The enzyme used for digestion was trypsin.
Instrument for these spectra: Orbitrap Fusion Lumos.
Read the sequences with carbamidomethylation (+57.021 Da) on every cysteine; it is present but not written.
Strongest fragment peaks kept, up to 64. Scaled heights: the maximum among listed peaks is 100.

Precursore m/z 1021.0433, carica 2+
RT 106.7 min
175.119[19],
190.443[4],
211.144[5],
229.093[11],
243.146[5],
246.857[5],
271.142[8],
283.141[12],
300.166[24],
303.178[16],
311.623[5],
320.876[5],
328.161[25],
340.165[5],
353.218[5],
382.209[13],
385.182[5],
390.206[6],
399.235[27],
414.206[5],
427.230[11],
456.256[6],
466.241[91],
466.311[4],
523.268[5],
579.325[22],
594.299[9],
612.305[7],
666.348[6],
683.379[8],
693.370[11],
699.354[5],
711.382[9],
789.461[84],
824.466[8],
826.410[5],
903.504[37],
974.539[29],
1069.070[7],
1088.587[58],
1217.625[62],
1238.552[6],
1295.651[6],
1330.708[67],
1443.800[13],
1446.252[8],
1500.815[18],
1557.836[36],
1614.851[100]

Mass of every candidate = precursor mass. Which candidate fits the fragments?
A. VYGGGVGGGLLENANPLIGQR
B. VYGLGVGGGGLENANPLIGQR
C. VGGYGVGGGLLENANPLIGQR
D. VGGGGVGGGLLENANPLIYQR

D - VGGGGVGGGLLENANPLIYQR. Matched b and y ions per candidate: 2 for A, 2 for B, 2 for C and 19 for D.

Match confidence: confident
Interpreted peaks: y15 1614.851, y3 466.241, y6 789.461, y11 1330.708, y10 1217.625, y9 1088.587, y7 903.504, y14 1557.836, y8 974.539, a6 399.235, b5 328.161, a5 300.166, y4 579.325, y1 175.119, y13 1500.815, y2 303.178, y12 1443.800, internal-ANP 283.141, internal-GGGG 229.093, b10-H2O 693.370, b6 427.230, b10 711.382, b11 824.466, a10 683.379, b4 271.142, internal-PL 211.144, b8-H2O 523.268, a4 243.146